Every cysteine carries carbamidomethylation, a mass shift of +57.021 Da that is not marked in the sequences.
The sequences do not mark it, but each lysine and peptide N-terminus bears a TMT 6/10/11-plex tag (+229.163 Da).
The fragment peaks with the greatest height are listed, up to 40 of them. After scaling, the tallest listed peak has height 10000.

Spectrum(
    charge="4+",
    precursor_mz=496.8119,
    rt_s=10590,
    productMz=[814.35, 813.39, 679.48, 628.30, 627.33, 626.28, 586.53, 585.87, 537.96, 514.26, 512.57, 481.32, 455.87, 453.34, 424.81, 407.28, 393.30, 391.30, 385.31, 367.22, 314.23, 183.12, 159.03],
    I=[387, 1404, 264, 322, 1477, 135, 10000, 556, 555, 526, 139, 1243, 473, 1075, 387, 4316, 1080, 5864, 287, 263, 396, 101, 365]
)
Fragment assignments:
  159.03 immonium W
  314.23 b3^2
  367.22 y2^2
  391.30 y6^3
  407.28 b4^2
  424.81 y3^2
  453.34 y7^3
  455.87 b5^2
  481.32 y4^2
  514.26 b2
  537.96 y5^2
  586.53 y6^2
  627.33 b3
  628.30 b3 iso1
  679.48 y7^2
  813.39 b4
  814.35 b4 iso1
Leading candidate: FHLWPLLDKK
P(correct): 99%
Chemical formula: C89[13C]12H157N18[15N]3O19
Error: -4.7 ppm
Intensity explained: 93%
Bond coverage: 7 of 9
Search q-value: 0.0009
Peptide ends: one end was not made by the enzyme

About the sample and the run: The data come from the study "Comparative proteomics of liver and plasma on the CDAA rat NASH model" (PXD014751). The sample was taken from Rattus norvegicus. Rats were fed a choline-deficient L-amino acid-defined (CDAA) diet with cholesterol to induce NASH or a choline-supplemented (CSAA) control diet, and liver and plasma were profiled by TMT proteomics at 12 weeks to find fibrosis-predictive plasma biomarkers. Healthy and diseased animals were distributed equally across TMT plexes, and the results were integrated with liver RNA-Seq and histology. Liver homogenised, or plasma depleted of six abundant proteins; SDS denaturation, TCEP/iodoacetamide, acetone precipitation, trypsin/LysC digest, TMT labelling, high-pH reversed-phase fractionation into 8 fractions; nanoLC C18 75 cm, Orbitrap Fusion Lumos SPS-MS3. Experimental condition: strain: Han Wistar (RjHan:WI); time: 12 weeks on diet; diet: CDAA and CSAA animals mixed in one TMT plex. The digesting enzyme was trypsin. Recorded with CID fragmentation (instrument: Orbitrap Fusion Lumos). Fragment tolerance: 0.5 m/z.